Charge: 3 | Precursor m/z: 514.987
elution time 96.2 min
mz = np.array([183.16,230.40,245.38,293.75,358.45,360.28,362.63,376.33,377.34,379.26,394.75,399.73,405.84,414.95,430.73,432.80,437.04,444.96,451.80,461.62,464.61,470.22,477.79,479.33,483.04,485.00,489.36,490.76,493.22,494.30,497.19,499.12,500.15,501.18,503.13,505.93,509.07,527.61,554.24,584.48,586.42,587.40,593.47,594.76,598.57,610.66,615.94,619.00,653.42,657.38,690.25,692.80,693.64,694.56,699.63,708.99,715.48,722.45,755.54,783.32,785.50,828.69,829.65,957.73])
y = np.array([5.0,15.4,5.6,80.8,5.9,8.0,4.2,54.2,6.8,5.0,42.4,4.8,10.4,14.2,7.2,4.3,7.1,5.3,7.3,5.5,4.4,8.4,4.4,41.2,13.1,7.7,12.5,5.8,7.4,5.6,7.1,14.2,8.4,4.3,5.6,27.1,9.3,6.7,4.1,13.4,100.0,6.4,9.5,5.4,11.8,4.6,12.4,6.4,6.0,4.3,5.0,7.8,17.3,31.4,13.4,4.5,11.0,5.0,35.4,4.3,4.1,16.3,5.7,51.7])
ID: (tmt)-LALATEEPIK(tmt)
Confidence: 99%
Could also be: none found
Chemical formula: C65[13C]8H125N13[15N]2O20; Monoisotopic mass: 1541.9434 Da; Share of listed intensity explained: 52%; Backbone bonds with an ion: 7 of 9; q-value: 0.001; Protein's organism: Mus musculus; Precursor neutral mass: 1541.939 Da; Order taken from the database: L1-L3
Peak labels: 293.75 [y3++], 376.33 [y1], 377.34 [y1 isotope], 405.84 [b6-H2O++], 414.95 [b6++], 479.33 [b7++], 489.36 [y2], 509.07 [y7++], 527.61 [b3], 584.48 [b9++], 586.42 [y3], 587.40 [y3 isotope], 598.57 [b4], 699.63 [b5], 715.48 [y4], 828.69 [b6], 829.65 [b6 isotope], 957.73 [b7]

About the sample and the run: Taxonomy: Mus musculus. Digestion was done with trypsin. Instrument: Orbitrap Fusion (fragmentation by CID). Fragments were measured at unit resolution, so match them within 0.5 m/z.